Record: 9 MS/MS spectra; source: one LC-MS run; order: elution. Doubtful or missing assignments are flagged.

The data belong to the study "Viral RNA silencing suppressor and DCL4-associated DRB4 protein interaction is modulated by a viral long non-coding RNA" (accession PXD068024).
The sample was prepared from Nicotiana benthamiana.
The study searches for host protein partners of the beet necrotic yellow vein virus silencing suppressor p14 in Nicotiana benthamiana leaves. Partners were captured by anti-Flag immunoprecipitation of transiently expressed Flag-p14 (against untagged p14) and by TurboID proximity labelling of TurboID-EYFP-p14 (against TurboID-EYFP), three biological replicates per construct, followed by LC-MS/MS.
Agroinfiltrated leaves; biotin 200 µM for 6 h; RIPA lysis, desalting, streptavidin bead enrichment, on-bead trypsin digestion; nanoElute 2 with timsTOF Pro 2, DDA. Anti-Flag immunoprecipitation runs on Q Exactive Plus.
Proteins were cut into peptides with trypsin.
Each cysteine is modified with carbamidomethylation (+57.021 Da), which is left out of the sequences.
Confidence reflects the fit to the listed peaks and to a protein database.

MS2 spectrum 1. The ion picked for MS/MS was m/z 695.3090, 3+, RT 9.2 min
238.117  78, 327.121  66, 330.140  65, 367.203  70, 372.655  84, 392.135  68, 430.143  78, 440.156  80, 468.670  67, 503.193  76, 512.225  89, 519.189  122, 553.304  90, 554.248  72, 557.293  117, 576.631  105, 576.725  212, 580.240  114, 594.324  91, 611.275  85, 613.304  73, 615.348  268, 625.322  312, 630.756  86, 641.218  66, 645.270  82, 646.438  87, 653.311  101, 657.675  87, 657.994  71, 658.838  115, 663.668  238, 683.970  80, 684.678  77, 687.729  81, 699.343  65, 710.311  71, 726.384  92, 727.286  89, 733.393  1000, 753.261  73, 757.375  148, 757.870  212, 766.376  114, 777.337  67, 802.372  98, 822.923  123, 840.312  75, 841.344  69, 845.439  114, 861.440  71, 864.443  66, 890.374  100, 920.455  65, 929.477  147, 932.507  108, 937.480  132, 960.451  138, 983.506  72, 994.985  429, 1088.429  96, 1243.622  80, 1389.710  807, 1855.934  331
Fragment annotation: 733.39 (y7) | 367.20 (y7^2+) | 861.44 (y8 +Q) | 777.34 (y15^2+)
Peptide candidates:
  AQEAMQSAGM[+31.9898]DAQPVM[+15.9949]TAAK (prob. 25%)
  AQEAM[+31.9898]QSAGMDAQPVM[+15.9949]TAAK (prob. 10%)
Same sequence; the site is what is uncertain.

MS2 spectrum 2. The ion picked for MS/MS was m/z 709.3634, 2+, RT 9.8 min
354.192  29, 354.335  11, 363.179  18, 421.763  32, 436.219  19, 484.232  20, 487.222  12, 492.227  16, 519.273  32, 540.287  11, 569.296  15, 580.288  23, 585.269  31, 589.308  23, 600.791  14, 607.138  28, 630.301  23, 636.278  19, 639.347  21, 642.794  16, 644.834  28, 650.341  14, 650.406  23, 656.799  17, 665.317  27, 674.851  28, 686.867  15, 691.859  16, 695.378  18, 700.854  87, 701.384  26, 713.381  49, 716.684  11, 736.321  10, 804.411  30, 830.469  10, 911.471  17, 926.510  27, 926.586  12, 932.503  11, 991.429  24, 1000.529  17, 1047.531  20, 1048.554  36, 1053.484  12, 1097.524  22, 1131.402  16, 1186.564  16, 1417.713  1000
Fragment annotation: 492.23 (y4) | 804.41 (y7 +VNV) | 932.50 (y8 +K) | 1047.53 (y9 +D) | 644.83 (y11^2+ +LQ) | 713.38 (b6) | 926.51 (b8 +NV) | 695.38 (b6-18) | 519.27 (b9-18^2+) | 700.85 (precursor-17^2+) | 1417.71 (precursor)
Peptide candidates:
  ELQDKVNVEESK (prob. 90%)

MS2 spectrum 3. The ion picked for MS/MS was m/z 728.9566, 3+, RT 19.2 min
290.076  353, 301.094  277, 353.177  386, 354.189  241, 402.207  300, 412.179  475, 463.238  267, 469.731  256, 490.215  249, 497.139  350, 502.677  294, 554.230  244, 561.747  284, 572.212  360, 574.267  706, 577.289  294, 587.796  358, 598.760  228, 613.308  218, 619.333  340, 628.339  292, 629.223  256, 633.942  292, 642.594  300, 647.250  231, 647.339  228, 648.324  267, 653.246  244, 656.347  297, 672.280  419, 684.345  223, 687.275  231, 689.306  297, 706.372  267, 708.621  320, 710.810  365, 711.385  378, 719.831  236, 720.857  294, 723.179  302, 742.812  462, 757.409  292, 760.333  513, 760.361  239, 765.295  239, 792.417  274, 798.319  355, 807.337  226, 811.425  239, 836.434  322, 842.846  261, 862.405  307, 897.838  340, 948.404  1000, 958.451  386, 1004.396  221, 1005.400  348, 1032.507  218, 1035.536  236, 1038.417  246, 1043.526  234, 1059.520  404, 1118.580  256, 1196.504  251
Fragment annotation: 574.27 (y4) | 689.31 (y5 +N[+0.9840]) | 760.33 (y6 +A) | 1196.50 (y10) | 598.76 (y10^2+) | 742.81 (y13^2+ +CGA) | 807.34 (y14^2+ +E) | 842.85 (y15^2+ +A) | 948.40 (y17^2+ +PN) | 290.08 (b2 +EC) | 572.21 (b5 +PNA) | 672.28 (y5-17) | 561.75 (y9-17^2+) | 798.32 (y14-18^2+) | 412.18 (int(PNAE))
Peptide candidates:
  ECPNAECGAGTFMAN[+0.9840]HFDR (prob. 90%)

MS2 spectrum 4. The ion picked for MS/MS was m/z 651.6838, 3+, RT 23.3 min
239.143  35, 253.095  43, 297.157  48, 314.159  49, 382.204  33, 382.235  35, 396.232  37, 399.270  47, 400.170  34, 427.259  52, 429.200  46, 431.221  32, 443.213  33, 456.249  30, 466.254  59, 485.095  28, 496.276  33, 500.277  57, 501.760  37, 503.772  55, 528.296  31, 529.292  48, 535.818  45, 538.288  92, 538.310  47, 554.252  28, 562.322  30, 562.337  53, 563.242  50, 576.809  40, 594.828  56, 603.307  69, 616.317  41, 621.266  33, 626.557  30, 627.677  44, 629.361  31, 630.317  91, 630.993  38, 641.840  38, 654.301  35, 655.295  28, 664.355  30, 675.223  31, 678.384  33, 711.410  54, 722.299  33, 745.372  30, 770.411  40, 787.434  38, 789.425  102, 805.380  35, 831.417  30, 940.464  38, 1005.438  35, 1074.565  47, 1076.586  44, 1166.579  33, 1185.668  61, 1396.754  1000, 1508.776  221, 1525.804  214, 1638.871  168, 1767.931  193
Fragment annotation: 535.82 (y11^2+) | 1185.67 (y12 +D) | 1396.75 (y14 +PN) | 1525.80 (y15 +E) | 1638.87 (y16 +L) | 1767.93 (y17 +E) | 627.68 (y18^3+ +L) | 427.26 (b4) | 641.84 (y13-17^2+) | 1508.78 (y15-17) | 538.29 (b5-18)
Peptide candidates:
  ALELEPNDGGIKNQLAAAK with an M+1 precursor (prob. 65%)

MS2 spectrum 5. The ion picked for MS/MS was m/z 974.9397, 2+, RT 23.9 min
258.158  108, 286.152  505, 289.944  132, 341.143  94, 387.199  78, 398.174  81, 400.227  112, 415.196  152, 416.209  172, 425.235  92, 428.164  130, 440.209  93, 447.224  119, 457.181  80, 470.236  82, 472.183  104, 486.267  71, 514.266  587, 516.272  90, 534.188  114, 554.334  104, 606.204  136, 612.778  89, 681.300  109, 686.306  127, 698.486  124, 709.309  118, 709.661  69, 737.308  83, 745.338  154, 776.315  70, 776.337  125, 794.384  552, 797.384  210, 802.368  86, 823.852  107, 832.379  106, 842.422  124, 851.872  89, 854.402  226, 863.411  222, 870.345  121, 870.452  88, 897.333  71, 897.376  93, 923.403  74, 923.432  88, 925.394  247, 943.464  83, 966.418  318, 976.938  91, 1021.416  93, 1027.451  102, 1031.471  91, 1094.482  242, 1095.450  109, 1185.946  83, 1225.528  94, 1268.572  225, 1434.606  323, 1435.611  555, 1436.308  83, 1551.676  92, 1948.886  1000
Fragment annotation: 447.22 (y4) | 681.30 (y6 +SM[+15.9949]) | 794.38 (y7 +I) | 923.43 (y8 +E) | 1094.48 (y10 +GN) | 1435.61 (y13 +PN[+0.9840]E) | 832.38 (y15^2+ +LD) | 925.39 (y16^2+ +W) | 286.15 (b2 +VW) | 514.27 (b4 +LD) | 1268.57 (b11) | 823.85 (y15-17^2+) | 709.31 (b6-17) | 258.16 (a2) | 486.27 (a4) | 966.42 (precursor-17^2+) | 415.20 (int(WLD))
Peptide candidates:
  VWLDPN[+0.9840]EGNEISM[+15.9949]ANSR (prob. 85%)
  VWLDPNEGN[+0.9840]EISM[+15.9949]ANSR (prob. 5%)
Same sequence; the site is what is uncertain.

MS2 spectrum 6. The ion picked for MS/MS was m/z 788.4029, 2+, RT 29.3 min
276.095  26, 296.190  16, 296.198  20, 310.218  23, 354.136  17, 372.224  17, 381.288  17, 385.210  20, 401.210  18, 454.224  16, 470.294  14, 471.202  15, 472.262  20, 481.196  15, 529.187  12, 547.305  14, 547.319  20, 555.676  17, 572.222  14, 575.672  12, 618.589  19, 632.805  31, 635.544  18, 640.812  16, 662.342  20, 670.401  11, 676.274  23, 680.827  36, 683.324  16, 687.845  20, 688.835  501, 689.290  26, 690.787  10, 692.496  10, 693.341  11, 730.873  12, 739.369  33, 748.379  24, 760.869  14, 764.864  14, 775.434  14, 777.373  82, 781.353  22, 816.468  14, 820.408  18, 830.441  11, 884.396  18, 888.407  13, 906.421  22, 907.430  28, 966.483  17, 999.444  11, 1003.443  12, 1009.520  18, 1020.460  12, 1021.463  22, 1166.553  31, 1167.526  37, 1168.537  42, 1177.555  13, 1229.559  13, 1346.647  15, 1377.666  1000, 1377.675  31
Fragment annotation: 547.32 (y5) | 662.34 (y6 +D) | 777.37 (y7 +N[+0.9840]) | 906.42 (y8 +E) | 1020.46 (y9 +N) | 1167.53 (y10 +F) | 640.81 (y11^2+ +I) | 1377.67 (y12 +P) | 296.20 (b3 +VVP) | 670.40 (b6 +IFN) | 888.41 (y8-18) | 1003.44 (y9-17) | 680.83 (y12-17^2+) | 1168.54 (y10 isotope)
Peptide candidates:
  VVPIFNEN[+0.9840]DAISTR (prob. 99%)

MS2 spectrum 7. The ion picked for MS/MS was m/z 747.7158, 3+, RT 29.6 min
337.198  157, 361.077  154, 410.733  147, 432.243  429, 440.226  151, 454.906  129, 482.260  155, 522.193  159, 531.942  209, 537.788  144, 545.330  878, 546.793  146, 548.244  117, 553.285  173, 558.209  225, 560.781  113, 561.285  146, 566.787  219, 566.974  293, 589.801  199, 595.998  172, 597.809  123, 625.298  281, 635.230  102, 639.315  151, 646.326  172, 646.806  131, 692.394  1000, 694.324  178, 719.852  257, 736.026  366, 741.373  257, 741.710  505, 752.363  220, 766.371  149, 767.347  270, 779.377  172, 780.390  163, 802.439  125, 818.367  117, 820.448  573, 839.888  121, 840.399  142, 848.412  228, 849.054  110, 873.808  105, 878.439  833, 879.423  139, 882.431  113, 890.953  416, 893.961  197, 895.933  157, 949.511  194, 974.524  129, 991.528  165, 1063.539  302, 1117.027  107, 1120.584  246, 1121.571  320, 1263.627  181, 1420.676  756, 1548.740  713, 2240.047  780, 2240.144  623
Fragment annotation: no ion series assigned
Peptide candidates: unidentified

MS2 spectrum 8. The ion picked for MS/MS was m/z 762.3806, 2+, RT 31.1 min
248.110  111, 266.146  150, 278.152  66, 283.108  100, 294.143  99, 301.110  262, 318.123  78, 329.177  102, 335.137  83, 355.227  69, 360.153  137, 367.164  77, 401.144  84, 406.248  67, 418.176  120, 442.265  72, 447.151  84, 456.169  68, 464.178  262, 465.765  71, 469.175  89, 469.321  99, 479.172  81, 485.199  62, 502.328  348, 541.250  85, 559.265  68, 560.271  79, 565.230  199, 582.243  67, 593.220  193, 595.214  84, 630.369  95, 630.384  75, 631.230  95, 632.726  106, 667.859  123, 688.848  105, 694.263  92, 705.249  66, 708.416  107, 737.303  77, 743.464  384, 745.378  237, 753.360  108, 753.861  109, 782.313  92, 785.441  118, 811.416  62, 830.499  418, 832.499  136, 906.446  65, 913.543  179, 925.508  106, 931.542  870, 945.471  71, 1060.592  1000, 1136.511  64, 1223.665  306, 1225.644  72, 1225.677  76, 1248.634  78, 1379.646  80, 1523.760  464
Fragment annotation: 502.33 (y4) | 630.38 (y5 +Q) | 743.46 (y6 +L) | 830.50 (y7 +S) | 931.54 (y8 +T) | 1060.59 (y9 +E) | 1223.67 (y10 +Y) | 301.11 (b3 +N[+0.9840]GQ) | 464.18 (b4 +Y) | 593.22 (b5 +E) | 694.26 (b6 +T) | 1248.63 (b11) | 913.54 (y8-18) | 283.11 (b3-18) | 447.15 (b4-17) | 565.23 (a5) | 753.86 (precursor-17^2+) | 1523.76 (precursor) | 442.27 (int(SLQL))
Peptide candidates:
  N[+0.9840]GQYETSLQLLEK (prob. 95%)

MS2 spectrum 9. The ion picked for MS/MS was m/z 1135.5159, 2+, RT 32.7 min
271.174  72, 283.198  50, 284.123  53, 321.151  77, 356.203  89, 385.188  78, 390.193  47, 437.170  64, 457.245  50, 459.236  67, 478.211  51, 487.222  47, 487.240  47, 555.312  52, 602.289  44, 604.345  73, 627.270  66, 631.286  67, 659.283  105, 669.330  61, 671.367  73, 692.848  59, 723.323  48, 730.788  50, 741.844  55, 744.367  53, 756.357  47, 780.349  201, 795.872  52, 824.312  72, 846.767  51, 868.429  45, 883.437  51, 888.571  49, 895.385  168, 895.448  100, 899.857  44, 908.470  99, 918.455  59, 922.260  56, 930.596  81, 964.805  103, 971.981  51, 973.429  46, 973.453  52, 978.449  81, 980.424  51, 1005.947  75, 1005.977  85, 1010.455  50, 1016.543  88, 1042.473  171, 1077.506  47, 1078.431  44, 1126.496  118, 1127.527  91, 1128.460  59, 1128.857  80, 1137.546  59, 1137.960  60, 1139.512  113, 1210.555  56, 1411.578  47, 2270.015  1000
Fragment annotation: 390.19 (y4) | 723.32 (y7 +GEF) | 780.35 (y8 +G) | 895.39 (y9 +D) | 1139.51 (y11 +MI) | 1210.56 (y12 +A) | 1005.95 (y21^2+) | 487.24 (b6) | 659.28 (b8 +N[+0.9840]G) | 973.43 (b11 +INS) | 1042.47 (b12-18) | 459.24 (a6) | 631.29 (a8) | 1126.50 (precursor-18^2+) | 2270.02 (precursor)
Peptide candidates:
  GMAGGLN[+0.9840]GINSSAMIDGGEFDGAK (prob. 85%)